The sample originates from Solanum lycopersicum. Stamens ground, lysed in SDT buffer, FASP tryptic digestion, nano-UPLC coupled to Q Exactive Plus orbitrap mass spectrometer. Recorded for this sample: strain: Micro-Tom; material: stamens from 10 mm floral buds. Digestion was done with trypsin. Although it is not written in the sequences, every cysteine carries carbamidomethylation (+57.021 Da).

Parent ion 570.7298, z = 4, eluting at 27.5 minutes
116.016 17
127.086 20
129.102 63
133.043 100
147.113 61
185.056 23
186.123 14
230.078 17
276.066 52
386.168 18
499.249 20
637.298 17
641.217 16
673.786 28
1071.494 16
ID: VNDGICDCCDGSDEHDGKVK - 90%
Modifications: only the fixed ones
Precursor error: +0.5 ppm
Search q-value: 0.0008
Stretches of unproven order: V1-G4, C6-C8, C9-D10, G11-V19
Ion assignments:
| m/z | ion |
|---|---|
| 129.102 | y1-18 |
| 133.043 | imm C(cam) |
| 147.113 | y1 |
| 186.123 | a2 |
| 386.168 | b4 |
| 499.249 | b5 |
| 673.786 | y12(2+) |
| 1071.494 | y10 |